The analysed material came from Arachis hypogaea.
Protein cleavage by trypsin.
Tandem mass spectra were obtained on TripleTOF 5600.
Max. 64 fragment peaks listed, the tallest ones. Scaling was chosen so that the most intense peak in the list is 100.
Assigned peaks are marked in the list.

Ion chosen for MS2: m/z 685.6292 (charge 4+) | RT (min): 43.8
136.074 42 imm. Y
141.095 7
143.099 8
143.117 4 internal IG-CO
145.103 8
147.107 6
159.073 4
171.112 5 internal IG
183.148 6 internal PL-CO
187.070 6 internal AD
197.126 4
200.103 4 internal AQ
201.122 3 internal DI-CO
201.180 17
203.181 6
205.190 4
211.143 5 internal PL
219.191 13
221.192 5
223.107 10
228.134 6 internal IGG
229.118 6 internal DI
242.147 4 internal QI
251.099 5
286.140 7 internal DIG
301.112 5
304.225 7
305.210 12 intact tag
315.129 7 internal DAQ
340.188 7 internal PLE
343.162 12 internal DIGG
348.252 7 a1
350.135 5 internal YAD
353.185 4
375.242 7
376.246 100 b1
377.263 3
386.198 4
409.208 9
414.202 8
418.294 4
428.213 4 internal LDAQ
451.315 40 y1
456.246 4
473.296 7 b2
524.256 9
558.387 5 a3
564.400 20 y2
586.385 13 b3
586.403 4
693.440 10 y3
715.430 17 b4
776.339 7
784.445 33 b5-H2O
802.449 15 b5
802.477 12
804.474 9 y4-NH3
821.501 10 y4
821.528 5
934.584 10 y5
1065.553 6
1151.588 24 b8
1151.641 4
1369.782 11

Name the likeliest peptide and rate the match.
1. [iTRAQ8plex]-APLESYADIGGLDAQIQEIK[iTRAQ8plex] | 99%

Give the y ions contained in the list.
y1, y2, y3, y4 and y5.

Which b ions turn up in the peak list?
b1, b2, b3, b4, b5 and b8.

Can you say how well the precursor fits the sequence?
The mass error is -2.7 ppm, as the calculated m/z is 685.6311.